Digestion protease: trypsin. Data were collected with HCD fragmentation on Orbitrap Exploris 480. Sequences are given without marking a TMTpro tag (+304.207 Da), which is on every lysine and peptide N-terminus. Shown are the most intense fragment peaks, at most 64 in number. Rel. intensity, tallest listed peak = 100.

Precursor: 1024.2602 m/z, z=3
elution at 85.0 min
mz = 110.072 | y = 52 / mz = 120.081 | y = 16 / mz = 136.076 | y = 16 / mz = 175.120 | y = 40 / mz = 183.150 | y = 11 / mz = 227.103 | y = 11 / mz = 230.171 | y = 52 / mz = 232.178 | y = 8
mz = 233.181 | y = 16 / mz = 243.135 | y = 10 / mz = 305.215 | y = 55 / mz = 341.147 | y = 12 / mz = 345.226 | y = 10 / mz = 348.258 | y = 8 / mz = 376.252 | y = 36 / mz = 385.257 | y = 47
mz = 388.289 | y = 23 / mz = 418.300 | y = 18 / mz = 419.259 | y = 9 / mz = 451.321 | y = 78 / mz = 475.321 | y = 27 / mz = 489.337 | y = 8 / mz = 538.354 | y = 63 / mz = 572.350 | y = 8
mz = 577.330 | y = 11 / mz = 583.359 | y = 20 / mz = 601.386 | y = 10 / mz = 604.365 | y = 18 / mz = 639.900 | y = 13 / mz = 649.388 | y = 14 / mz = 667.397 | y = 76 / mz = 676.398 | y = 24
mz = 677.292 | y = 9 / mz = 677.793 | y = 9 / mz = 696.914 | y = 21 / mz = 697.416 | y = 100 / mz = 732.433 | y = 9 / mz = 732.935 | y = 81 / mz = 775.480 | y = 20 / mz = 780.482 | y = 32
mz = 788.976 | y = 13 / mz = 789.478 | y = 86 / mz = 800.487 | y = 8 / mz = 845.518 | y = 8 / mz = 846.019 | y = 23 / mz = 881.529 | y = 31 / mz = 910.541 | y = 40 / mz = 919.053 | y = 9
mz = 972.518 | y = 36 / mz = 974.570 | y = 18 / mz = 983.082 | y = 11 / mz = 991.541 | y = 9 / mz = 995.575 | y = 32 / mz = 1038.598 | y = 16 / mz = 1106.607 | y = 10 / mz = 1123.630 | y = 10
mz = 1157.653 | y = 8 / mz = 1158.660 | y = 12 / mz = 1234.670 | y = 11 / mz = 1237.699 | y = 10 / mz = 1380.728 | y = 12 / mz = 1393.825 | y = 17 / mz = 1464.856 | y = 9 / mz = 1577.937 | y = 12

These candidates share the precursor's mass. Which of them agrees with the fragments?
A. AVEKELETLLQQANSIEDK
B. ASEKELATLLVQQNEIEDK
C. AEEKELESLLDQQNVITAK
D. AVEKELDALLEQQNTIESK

(D)
For the b and y ions, the match counts are 6 for A, 3 for B, 2 for C and 23 for D.

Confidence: almost certain, 99%
Peak labels:
int EL: 243.135
cleaved tag: 305.215
a_1: 348.258
b_1: 376.252
y_1: 451.321
b_2: 475.321
y_2: 538.354
b_5^2+: 583.359
b_3: 604.365
b_6^2+: 639.900
y_3-H2O: 649.388
y_3: 667.397
b_7^2+: 697.416
b_8^2+: 732.935
y_4: 780.482
b_9^2+: 789.478
b_10^2+: 846.019
y_5: 881.529
b_11^2+: 910.541
b_12^2+: 974.570
y_6: 995.575
b_13^2+: 1038.598
y_7-NH3: 1106.607
y_7: 1123.630
y_8-NH3: 1234.670
y_9: 1380.728
b_7: 1393.825
b_8: 1464.856
b_9: 1577.937